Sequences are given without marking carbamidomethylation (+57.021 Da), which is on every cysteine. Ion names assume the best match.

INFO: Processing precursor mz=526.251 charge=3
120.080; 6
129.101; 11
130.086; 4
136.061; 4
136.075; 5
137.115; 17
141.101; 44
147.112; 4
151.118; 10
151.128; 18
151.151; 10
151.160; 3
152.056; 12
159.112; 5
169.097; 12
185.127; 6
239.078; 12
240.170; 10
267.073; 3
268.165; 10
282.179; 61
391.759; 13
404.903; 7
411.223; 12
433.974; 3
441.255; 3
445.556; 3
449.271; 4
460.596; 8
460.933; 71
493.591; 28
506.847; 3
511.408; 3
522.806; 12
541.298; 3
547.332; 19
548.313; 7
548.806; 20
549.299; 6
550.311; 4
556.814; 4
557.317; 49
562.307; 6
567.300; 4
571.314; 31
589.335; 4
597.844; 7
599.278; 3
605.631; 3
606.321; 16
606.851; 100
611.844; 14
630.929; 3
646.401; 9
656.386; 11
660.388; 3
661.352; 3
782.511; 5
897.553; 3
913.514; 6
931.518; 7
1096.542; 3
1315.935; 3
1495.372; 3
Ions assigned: y1 +R(+10) (185.127), y2 +P (282.179), y3 +E (411.223), y4 +K(+8) (547.332), y5 +V (646.401), y6 +K(+8) (782.511), y6 2+ (391.759), y7 2+ +D (449.271), y8 2+ +F (522.806), b2 +S(ph)V (267.073), y9-H3PO4 2+ (557.317), y10-H3PO4 2+ (606.851), y11-H3PO4 2+ (656.386), b2-H3PO4 (169.097), b3-H3PO4 (268.165), a2 (239.078), parent-H3PO4 3+ (493.591), imm(F) (120.080)
Leading candidate: S(ph)VVS(ph)FDK(+8)VK(+8)EPR(+10)
Chance of being right: 99%
Mods: phosphorylation on S1, phosphorylation on S4, a heavy SILAC label on K7, a heavy SILAC label on K9 and a heavy SILAC label on R12
Chemical formula: C44[13C]18H105N9[15N]8O25P2
Explained intensity: 47%
Protein: Scaffold attachment factor B1 (SAFB, Q15424)
Protein positions: 601-612
Species: Homo sapiens
Neutral mass: 1575.731 Da
Stretches of unproven order: S1-V2, V3-S4

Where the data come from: The sample was prepared from Homo sapiens. Acquired on Orbitrap Fusion.